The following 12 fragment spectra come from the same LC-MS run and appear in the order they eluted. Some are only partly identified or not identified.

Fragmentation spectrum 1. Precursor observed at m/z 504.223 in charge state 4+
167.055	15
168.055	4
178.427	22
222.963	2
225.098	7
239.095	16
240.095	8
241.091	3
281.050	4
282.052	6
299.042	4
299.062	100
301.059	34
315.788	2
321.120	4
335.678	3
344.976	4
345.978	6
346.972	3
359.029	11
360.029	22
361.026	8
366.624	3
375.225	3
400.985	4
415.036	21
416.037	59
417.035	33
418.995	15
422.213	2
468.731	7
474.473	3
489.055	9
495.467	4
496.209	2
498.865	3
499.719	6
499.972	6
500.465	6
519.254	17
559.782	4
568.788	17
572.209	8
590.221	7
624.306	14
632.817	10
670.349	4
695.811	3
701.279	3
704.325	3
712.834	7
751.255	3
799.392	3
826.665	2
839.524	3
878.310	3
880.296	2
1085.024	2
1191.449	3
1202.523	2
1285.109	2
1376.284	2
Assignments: 375.225 is y3, 670.349 is y6, 335.678 is y6++, 799.392 is y7, 468.731 is y8++, 519.254 is y9++, 568.788 is y10++, 632.817 is y11++, 422.213 is y11+++, 712.834 is y12++, 225.098 is b2, 590.221 is b5, 878.310 is b7, 701.279 is b12++, 559.782 is y10-H2O++, 624.306 is y11-NH3++, 704.325 is y12-NH3++, 572.209 is b5-H2O, 366.624 is b6-H2O++, 499.719 is p-H2O++++, 499.972 is p-NH3++++
Top candidate: HSSYS[+27.9949]C[+57.0215]QVTHEGHTVEK
Chance of being right: 45%
Also possible: HSS[+27.9949]YSC[+57.0215]QVTHEGHTVEK 40%

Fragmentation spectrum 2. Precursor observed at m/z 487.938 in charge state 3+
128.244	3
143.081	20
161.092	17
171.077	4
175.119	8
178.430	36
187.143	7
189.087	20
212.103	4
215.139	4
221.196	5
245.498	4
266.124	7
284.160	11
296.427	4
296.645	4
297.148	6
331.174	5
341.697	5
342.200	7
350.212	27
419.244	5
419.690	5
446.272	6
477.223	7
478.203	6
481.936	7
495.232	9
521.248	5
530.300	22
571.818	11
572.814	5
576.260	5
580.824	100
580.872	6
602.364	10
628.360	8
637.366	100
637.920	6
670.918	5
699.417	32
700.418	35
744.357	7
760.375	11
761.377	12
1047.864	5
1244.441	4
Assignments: 175.119 is y1, 446.272 is y4, 530.300 is y9++, 580.824 is y10++, 637.366 is y11++, 189.087 is b2, 571.818 is y10-H2O++, 628.360 is y11-H2O++, 171.077 is b2-H2O, 284.160 is b3-H2O, 161.092 is a2, 481.936 is p-H2O+++, 187.143 is int TI-CO, 215.139 is int TI
Top candidate: STITSREIQTAVR
Chance of being right: 85%
Calculated mass: 1460.7947 Da; Matched intensity: 51%; Stretches of unproven order: S1-T2, S5-Q9, T10-V12

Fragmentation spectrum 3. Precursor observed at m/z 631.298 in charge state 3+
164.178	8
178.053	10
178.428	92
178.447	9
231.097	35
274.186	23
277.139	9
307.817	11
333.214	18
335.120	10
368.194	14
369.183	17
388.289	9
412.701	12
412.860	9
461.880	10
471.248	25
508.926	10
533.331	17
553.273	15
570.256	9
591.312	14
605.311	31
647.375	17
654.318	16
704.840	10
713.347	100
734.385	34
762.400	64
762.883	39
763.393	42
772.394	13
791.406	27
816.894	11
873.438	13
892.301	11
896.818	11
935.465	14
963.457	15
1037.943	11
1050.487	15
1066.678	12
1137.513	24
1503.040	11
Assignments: 274.186 is y2, 734.385 is y6, 791.406 is y7, 963.457 is y9, 1050.487 is y10, 1137.513 is y11, 553.273 is b5, 277.139 is b5++, 654.318 is b6, 369.183 is b7-H2O++, 412.701 is b8-H2O++
Top candidate: HTSVQTTSSGS[+27.9949]GPFTDVR
Chance of being right: 25%
Also possible: HTSVQTTSS[+27.9949]GSGPFTDVR 15%

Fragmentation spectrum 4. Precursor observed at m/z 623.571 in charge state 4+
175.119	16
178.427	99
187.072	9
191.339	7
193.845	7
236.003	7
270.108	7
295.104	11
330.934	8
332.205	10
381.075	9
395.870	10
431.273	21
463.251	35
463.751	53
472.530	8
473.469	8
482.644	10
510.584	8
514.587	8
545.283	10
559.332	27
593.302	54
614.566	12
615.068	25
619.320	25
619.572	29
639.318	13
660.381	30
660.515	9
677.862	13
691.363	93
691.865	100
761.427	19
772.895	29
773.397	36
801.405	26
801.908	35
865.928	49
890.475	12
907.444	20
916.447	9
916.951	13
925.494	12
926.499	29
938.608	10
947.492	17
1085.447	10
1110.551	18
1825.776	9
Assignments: 175.119 is y1, 332.205 is y2, 431.273 is y3, 559.332 is y4, 660.381 is y5, 761.427 is y6, 890.475 is y7, 947.492 is y8, 1110.551 is y9, 593.302 is b10++, 395.870 is b10+++, 691.363 is b12++, 772.895 is b13++, 801.405 is b14++, 865.928 is b15++, 916.447 is b16++, 907.444 is b16-H2O++, 619.320 is p-NH3++++, 187.072 is int GE, 619.572 is p-NH3++++ M+1, 691.865 is b12++ M+1, 773.397 is b13++ M+1, 801.908 is b14++ M+1, 916.951 is b16++ M+1
Top candidate: C[+57.0215]PGRRPALNYPVYGETTQVR[+0.9840]R
Chance of being right: 90%
Calculated mass: 2490.2550 Da; Matched intensity: 62%; Taxon: Homo sapiens; Stretches of unproven order: C1-Y10, P11-V12

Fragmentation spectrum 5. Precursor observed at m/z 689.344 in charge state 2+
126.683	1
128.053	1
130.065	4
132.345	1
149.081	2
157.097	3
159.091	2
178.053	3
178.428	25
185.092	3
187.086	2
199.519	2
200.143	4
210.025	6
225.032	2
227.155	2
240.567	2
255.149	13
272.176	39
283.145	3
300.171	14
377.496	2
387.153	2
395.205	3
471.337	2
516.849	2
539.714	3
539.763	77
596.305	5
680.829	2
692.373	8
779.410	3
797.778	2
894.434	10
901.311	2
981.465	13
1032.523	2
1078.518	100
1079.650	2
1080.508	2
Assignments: 395.205 is y3, 692.373 is y6, 779.410 is y7, 894.434 is y8, 981.465 is y9, 1078.518 is y10, 539.763 is y10++, 596.305 is y11++, 300.171 is b2, 272.176 is a2, 680.829 is p-NH3++, 157.097 is int PS-CO, 185.092 is int PS, 387.153 is int PSS[+27.9949]S, 159.091 is immonium W
Top candidate: WLPSS[+27.9949]SPVTGYR
Chance of being right: 85%
Calculated mass: 1376.6725 Da; Matched intensity: 76%; Taxon: Homo sapiens; Stretches of unproven order: P7-T9, G10-R12

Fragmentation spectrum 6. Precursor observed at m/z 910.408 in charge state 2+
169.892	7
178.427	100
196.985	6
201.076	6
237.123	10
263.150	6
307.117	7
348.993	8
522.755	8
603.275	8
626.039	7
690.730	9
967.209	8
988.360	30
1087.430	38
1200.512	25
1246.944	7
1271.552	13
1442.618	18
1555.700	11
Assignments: 988.360 is y8, 1087.430 is y9, 1200.512 is y10, 1271.552 is y11, 1442.618 is y13, 1555.700 is y14, 603.275 is b6-NH3, 237.123 is a2
Top candidate: TYLGNALVC[+57.0215]TC[+57.0215]YGGS[+27.9949]R
Chance of being right: 25%
Also possible: TYLGNALVC[+57.0215]T[+27.9949]C[+57.0215]YGGSR 15%

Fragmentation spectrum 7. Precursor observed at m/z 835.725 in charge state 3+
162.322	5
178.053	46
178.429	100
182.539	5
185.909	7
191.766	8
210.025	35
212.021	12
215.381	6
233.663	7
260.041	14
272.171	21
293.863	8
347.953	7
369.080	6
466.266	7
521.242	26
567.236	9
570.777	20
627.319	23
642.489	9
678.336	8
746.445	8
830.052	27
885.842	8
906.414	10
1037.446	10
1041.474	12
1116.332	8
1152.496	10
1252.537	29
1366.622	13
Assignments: 272.171 is y2, 906.414 is y7, 1037.446 is y8, 1252.537 is y10, 1041.474 is b8, 521.242 is b8++, 570.777 is b9++, 627.319 is b10++, 830.052 is p-NH3+++
Top candidate: DQT[+27.9949]IRFDHVITNMNNNYEPR
Chance of being right: 25%
Also possible: [+27.9949]-DQTIRFDHVITNMNNNYEPR 10%

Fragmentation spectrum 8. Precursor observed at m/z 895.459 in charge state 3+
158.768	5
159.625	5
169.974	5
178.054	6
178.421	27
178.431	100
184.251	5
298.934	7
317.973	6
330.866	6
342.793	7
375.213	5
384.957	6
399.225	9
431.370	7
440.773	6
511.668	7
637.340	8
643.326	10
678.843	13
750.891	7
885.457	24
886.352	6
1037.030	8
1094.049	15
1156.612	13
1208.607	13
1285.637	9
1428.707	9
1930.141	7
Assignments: 637.340 is y5, 885.457 is y7, 1156.612 is y10, 1094.049 is y21++, 399.225 is b4, 1285.637 is b13, 643.326 is b13++, 678.843 is b14++
Top candidate: AVVEVDESGTRAAAATGTIFTFR[+0.9840]SAR
Chance of being right: 40%

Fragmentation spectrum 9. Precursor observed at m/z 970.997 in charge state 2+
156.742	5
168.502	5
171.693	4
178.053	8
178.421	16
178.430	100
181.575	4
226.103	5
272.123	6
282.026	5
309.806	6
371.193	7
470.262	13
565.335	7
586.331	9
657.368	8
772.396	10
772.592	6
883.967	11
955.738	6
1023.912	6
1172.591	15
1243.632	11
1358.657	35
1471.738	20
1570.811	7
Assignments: 586.331 is y5, 657.368 is y6, 772.396 is y7, 1172.591 is y11, 1243.632 is y12, 1358.657 is y13, 1471.738 is y14, 1570.811 is y15, 883.967 is y17++, 272.123 is b3, 371.193 is b4, 470.262 is b5, 565.335 is b6-H2O
Top candidate: SSPVVIDAS[+27.9949]TAIDAPSNLR
Chance of being right: 55%
Also possible: SSPVVIDAST[+27.9949]AIDAPSNLR 30%
Taxon: Homo sapiens

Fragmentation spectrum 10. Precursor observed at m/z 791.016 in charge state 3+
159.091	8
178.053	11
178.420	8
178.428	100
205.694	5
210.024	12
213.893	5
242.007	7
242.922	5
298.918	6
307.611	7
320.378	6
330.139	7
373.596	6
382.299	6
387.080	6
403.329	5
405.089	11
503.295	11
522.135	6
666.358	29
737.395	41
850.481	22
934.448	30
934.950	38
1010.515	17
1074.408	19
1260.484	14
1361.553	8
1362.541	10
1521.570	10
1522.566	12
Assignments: 503.295 is y4, 666.358 is y5, 737.395 is y6, 850.481 is y7, 1010.515 is y8, 934.448 is y16++, 405.089 is b3, 1074.408 is b10, 1260.484 is b11, 1361.553 is b12, 1521.570 is b13, 387.080 is b3-H2O, 159.091 is immonium W, 934.950 is y16++ M+1, 1522.566 is b13 M+1
Top candidate: C[+39.9949]TC[+57.0215]VGNGRGEWTC[+57.0215]IAYSQLR
Chance of being right: 40%

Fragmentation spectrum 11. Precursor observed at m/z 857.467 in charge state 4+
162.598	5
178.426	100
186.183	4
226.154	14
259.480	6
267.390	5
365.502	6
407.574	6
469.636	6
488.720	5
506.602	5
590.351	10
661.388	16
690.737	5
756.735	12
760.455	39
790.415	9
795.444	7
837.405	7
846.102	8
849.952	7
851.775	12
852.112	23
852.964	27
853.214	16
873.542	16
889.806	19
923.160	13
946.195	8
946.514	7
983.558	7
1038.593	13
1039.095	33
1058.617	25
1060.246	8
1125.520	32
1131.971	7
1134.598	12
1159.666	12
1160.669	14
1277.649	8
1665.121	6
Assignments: 590.351 is y6, 661.388 is y7, 760.455 is y8, 873.542 is y9, 1058.617 is y11, 1159.666 is y12, 1038.593 is y21++, 983.558 is y29+++, 1125.520 is b10, 851.775 is b24+++, 852.964 is p-NH3++++, 852.112 is b24+++ M+1, 853.214 is p-NH3++++ M+1, 1039.095 is y21++ M+1, 1160.669 is y12 M+1
Top candidate: FTNDIKDAGYPKPIFKGFGGLTGQIVAALSTAK at M+1
Chance of being right: 90%
Calculated mass: 3424.8395 Da; Matched intensity: 49%; Taxon: Homo sapiens; Stretches of unproven order: F1-D4, I5-Y10, P11-K12, P13-L21, G23-Q24, A28-K33

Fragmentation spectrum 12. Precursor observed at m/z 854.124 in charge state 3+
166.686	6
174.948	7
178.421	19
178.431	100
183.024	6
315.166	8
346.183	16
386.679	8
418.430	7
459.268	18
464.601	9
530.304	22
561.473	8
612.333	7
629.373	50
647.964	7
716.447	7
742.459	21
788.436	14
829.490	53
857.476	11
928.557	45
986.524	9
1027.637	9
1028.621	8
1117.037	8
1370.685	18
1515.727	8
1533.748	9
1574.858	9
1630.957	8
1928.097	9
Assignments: 346.183 is y3, 459.268 is y4, 530.304 is y5, 629.373 is y6, 742.459 is y7, 829.490 is y8, 928.557 is y9, 1027.637 is y10, 1574.858 is y15, 315.166 is b3, 857.476 is b8, 986.524 is b9, 1370.685 is b13, 1533.748 is b14, 612.333 is b6-H2O, 1515.727 is b14-H2O
Top candidate: NSITLTNLT[+27.9949]PGTEYVVSIVALNGR
Chance of being right: 85%
Calculated mass: 2559.3544 Da; Matched intensity: 58%; Taxon: Homo sapiens; Stretches of unproven order: N1-I3, T4-L8, P10-E13, N22-R24

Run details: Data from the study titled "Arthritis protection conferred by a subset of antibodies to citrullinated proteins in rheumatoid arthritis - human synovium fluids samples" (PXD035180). Taxon: Homo sapiens. Synovial fluid from rheumatoid arthritis patients was subjected to immunoprecipitation with monoclonal anti-citrullinated protein antibodies (E4, L2, and the non-citrulline-binding mutant E4m) to identify captured proteins. Sample details: material: synovial fluid, immunoprecipitated; clinical group: rheumatoid arthritis. Proteins were proteolysed with trypsin. Acquisition: HCD on Orbitrap Fusion Lumos.